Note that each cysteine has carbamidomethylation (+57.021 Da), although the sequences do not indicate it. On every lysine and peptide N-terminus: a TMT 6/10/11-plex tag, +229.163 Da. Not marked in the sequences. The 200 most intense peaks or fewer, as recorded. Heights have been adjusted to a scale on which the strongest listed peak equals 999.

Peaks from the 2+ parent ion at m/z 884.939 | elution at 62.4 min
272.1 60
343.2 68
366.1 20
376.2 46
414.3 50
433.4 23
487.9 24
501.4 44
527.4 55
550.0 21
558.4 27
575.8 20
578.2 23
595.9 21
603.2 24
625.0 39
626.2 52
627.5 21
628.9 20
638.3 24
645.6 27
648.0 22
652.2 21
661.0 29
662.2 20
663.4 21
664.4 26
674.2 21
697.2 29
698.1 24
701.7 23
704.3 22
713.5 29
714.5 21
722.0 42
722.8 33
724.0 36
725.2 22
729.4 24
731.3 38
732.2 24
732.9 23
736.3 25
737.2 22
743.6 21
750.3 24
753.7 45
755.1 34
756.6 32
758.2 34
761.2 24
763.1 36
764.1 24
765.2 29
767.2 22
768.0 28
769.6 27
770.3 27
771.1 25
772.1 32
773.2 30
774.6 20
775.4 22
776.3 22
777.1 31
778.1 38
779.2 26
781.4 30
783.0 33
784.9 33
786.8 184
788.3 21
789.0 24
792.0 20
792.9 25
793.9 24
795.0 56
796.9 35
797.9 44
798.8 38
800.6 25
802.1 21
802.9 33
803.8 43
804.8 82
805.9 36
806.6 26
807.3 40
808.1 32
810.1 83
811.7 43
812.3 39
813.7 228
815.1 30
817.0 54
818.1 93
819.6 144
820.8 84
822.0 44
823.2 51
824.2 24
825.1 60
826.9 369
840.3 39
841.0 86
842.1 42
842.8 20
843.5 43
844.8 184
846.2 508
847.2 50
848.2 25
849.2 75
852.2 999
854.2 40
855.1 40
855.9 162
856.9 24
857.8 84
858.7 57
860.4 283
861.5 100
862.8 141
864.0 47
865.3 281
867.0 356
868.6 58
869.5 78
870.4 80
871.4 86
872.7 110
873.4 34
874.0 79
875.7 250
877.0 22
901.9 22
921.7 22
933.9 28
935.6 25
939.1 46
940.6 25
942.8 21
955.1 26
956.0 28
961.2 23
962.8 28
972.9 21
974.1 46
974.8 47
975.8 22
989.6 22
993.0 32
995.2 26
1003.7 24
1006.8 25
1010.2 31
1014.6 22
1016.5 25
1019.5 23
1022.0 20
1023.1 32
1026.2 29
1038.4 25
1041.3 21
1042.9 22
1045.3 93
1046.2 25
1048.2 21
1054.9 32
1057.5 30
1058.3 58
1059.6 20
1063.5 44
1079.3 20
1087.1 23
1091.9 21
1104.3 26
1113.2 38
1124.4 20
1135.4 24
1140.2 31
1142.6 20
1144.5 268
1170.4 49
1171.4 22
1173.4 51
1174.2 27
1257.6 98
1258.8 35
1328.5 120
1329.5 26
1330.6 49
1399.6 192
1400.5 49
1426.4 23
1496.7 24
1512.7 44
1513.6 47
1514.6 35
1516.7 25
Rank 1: LASGSSELAVGES[Phospho]PR - 99%
Modified residues: phosphorylation on S13
Calculated monoisotopic mass: 1767.8607 Da
Bonds covered: 5 of 14
Protein match: Sorting nexin 7 (Snx7, F8WI30)
Residues: 6-20
Organism: Mus musculus
Neutral mass: 1767.863 Da
Order not shown by the fragments: L1-S5, S6-A9, G11-E12, P14-R15
Labelled peaks:
1144.5,b10
875.7,precursor-H2O^2
1399.6,b13-H3PO4
1328.5,y14-H3PO4
1257.6,y13-H3PO4
1045.3,b9
272.1,y2
626.2,y6-H3PO4
1330.6,b12
1400.5,b13-H3PO4 isotope
1170.4,y12-H3PO4
625.0,y5
697.2,y7-H3PO4
1329.5,y14-H3PO4 isotope
1046.2,b9 isotope
1496.7,b14-H3PO4
1171.4,y12-H3PO4 isotope
1124.4,y10

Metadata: Sample source (organism): Mus musculus. The sample: strain: Collaborative Cross strains (mixed in multiplex); material: liver; treatment: fasted 6 hours; extract: Fe-NTA phosphopeptide enrichment; multiplexed samples: male and female mice of 58 Collaborative Cross strains plus pooled reference. Proteins were digested with trypsin. Fragmentation mode: CID. Expect fragment mass errors of up to 0.5 m/z.